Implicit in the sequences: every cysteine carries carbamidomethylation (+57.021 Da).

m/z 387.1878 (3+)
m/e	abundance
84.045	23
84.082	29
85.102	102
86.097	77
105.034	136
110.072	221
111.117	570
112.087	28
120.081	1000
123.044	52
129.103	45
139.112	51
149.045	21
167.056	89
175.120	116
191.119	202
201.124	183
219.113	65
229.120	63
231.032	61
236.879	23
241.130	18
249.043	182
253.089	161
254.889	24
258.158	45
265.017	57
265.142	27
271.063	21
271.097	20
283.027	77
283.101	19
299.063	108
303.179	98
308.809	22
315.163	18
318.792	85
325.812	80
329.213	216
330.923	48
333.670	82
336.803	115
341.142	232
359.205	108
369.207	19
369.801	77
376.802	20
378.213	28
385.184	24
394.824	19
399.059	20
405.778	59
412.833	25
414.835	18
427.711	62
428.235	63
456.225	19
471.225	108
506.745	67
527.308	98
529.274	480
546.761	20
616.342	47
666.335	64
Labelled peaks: 175.120 = y1, 303.179 = y2, 529.274 = y4, 265.142 = y4++, 666.335 = y5, 333.670 = y5++, 427.711 = y7++, 471.225 = y8++, 506.745 = y9++, 219.113 = b2, 191.119 = a2, 84.045 = imm. E-H2O, 110.072 = imm. H, 112.087 = imm. R-NH3, 120.081 = imm. F
Proposed sequence: FASSTHPEQR
Assignment confidence: near certain, 99%
Mass error: -0.2 ppm
Matched intensity: 42%
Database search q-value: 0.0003
Measured neutral mass: 1158.542 Da
Stretches of unproven order: S4-T5, P7-E8

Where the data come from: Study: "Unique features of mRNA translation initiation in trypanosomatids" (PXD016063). Organisms in this study: Leishmania tarentolae and Trypanosoma cruzi strain CL Brener. Proteins were cut into peptides with trypsin. Instrument of acquisition: Q Exactive.